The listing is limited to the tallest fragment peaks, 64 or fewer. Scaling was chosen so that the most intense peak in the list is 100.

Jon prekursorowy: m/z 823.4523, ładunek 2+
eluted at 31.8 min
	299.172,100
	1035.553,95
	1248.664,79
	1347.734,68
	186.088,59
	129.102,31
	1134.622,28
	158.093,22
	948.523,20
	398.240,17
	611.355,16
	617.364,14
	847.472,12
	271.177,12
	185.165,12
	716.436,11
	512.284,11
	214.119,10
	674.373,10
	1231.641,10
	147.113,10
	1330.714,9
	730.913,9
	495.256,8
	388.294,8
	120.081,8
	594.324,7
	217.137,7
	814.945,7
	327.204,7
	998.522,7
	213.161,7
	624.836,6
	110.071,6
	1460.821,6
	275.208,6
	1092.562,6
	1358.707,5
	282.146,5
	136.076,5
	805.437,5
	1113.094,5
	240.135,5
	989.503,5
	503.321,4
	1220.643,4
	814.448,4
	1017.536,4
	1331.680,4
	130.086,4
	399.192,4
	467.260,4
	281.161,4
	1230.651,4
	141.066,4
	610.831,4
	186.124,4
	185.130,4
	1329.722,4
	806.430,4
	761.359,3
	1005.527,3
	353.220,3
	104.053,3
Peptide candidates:
1. NAIVNVSTMVNDLKK | confident, 99%
PTMs: none
Precursor error: +1.9 ppm
Explained intensity: 88%
Cleavages seen: 13 of 14
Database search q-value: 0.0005
Source protein: Methyl-accepting chemotaxis protein (MCP) (MMP0929, Q6LYQ9)
Organism: Methanococcus maripaludis
Measured neutral mass: 1644.890 Da
Termini: one end was not made by the enzyme
Ion assignments:
299.17  b3
1035.55  y9
1248.66  y11
1347.73  y12
186.09  b2
129.10  y1-H2O
1134.62  y10
158.09  a2
948.52  y8
398.24  b4
611.36  b6
617.36  y5
847.47  y7
271.18  a3
185.17  internal IV-CO
716.44  y6
512.28  b5
214.12  internal VN
674.37  y12 2+
1231.64  y11-NH3
147.11  y1
1330.71  y12-NH3
730.91  y13 2+
495.26  b5-NH3
388.29  y3
594.32  b6-NH3
814.95  precursor-NH3 2+
327.20  internal IVN
213.16  internal IV
624.84  y11 2+
1460.82  y13
275.21  y2
282.15  b3-NH3
503.32  y4
814.45  precursor-H2O 2+
1017.54  y9-H2O
130.09  y1-NH3
281.16  b3-H2O
1230.65  y11-H2O
186.12  internal VN-CO
185.13  internal AI
1329.72  y12-H2O
104.05  immonium M

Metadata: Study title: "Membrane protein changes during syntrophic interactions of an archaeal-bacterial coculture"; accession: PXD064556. The study's record names Nitratidesulfovibrio vulgaris str. Hildenborough and Methanococcus maripaludis S2. Sample conditions: treatment: monoculture; material: whole cells; medium: CCMA medium, anaerobic, 37 °C; time: stationary phase. Digestion enzyme: trypsin. MS/MS on Orbitrap Exploris 480, fragmentation by HCD.